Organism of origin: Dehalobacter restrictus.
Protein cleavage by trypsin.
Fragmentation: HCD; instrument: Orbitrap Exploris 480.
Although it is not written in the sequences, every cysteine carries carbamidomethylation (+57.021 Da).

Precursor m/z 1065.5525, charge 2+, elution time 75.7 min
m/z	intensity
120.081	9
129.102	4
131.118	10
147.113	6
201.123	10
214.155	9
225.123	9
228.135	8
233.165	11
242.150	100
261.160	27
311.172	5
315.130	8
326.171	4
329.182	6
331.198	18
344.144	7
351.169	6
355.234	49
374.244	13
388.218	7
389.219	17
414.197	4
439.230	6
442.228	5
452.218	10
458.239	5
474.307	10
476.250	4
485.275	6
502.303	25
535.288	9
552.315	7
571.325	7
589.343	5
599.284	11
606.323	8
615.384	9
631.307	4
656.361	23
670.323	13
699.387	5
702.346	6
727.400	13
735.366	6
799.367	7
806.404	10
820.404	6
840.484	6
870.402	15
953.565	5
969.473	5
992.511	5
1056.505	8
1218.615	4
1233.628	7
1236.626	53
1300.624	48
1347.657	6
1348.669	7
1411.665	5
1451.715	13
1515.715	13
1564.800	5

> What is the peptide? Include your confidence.
IQIFLSQPFSVAEAFTGM(+15.99)K (high)

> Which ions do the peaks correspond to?
  120.08 immonium F
  129.10 y1-H2O
  147.11 y1
  201.12 internal-LS
  214.16 a2
  225.12 b2-NH3
  233.17 internal-IF-CO
  242.15 b2
  261.16 internal-IF
  311.17 internal-LSQ-H2O
  329.18 internal-LSQ
  351.17 y3
  355.23 b3
  374.24 internal-IFL
  388.22 y4-CH4SO
  389.22 internal-QIF
  452.22 y4
  474.31 a4
  476.25 internal-FLSQ
  485.28 b4-NH3
  502.30 b4
  535.29 y5-CH4SO
  599.28 y5
  606.32 y6-CH4SO
  615.38 b5
  631.31 internal-PFSVAE
  670.32 y6
  735.37 y7-CH4SO
  799.37 y7
  806.40 y8-CH4SO
  870.40 y8
  969.47 y9
  992.51 y10-CH4SO
  1056.51 y10
  1236.63 y12-CH4SO
  1300.62 y12
  1411.67 y13-NH3
  1451.72 y14-CH4SO
  1515.72 y14
  1564.80 y15-CH4SO

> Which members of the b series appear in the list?
b2, b3, b4 and b5.

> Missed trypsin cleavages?
Missed sites: 0.